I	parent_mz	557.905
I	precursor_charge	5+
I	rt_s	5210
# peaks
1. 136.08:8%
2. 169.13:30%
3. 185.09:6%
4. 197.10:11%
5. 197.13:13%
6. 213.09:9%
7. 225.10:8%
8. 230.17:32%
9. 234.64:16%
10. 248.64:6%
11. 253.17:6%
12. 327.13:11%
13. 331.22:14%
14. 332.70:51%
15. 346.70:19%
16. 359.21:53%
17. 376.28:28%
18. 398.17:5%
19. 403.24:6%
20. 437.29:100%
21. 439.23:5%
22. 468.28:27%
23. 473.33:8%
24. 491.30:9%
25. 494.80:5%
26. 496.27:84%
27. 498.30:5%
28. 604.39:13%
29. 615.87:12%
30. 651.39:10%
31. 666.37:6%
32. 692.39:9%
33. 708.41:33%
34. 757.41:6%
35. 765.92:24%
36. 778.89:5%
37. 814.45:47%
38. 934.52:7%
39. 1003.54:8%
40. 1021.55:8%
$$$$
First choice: [TMT6plex]-EHPVIESHPDNALEDLRLDK[TMT6plex] - very strong
Mods: a TMT 6/10/11-plex tag on the N-terminus and a TMT 6/10/11-plex tag on K20
Theoretical neutral mass: 2784.4812 Da
Matched intensity: 86%
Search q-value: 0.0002
Taxon: Mus musculus
Stretches of unproven order: P3-V4, L13-E14, L16-R17
Marked peaks:
376.28 → y1
491.30 → y2
604.39 → y3
437.29 → y5^2+
494.80 → y6^2+
615.87 → y8^2+
651.39 → y9^2+
708.41 → y10^2+
765.92 → y11^2+
814.45 → y12^2+
359.21 → b1
496.27 → b2
248.64 → b2^2+
692.39 → b4
346.70 → b4^2+
403.24 → b5^2+
934.52 → b6
1021.55 → b7
757.41 → y11-NH3^2+
1003.54 → b7-H2O
331.22 → a1
468.28 → a2
169.13 → internal-PV-CO
185.09 → internal-PD-CO
197.10 → internal-SH-CO
197.13 → internal-PV
213.09 → internal-PD
225.10 → internal-SH
327.13 → internal-PDN
398.17 → internal-PDNA
498.30 → internal-DLRL
230.17 → tag ion

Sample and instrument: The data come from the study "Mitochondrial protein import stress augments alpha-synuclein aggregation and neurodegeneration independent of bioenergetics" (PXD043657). In terms of species, the sample is from Mus musculus. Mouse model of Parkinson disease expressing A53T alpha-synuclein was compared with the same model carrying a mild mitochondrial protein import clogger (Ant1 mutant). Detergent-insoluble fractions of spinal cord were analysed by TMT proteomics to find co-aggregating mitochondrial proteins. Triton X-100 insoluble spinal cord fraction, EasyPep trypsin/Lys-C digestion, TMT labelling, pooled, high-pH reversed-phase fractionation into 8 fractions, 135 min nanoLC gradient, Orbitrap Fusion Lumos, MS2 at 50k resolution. Enzyme: trypsin. MS instrument: Orbitrap Fusion Lumos.